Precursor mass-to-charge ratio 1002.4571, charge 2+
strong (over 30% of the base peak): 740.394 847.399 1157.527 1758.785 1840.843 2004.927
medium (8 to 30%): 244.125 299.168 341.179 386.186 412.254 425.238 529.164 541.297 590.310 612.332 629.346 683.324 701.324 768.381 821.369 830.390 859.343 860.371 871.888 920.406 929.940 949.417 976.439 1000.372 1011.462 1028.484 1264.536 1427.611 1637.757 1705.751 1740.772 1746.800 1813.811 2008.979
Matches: {"VAQLEAQC[Carbamidomethyl]QEPC[Carbamidomethyl]KDTVQ": "confident"}
Formula: C81H134N24O31S2
Precursor error: -4.6 ppm
Bonds covered: 9 of 16
Precursor neutral mass: 2002.900 Da
Termini: one end was not made by the enzyme
Order taken from the database: V1-Q3, C8-Q9, P11-C12, K13-T15, V16-Q17
What each peak is: 847.399 y(7); 1758.785 b(15); 1157.527 b(10); 740.394 b(7); 1840.843 b(16)-NH3; 541.297 b(5); 1028.484 b(9); 1705.751 y(14); 612.332 b(6); 701.324 int(PC[Carbamidomethyl]KDTV); 976.439 y(8); 590.310 y(5); 1740.772 b(15)-H2O; 386.186 int(PC[Carbamidomethyl]K); 412.254 b(4); 299.168 b(3); 1011.462 b(9)-NH3; 1264.536 y(10)

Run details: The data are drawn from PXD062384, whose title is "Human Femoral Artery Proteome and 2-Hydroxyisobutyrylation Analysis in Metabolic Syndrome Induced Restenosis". The sample was prepared from Homo sapiens. Cleavage enzyme: trypsin. Spectra from timsTOF Pro. These are deconvoluted peaks, so an ion of higher charge, the precursor included, can appear at its 1+ m/z.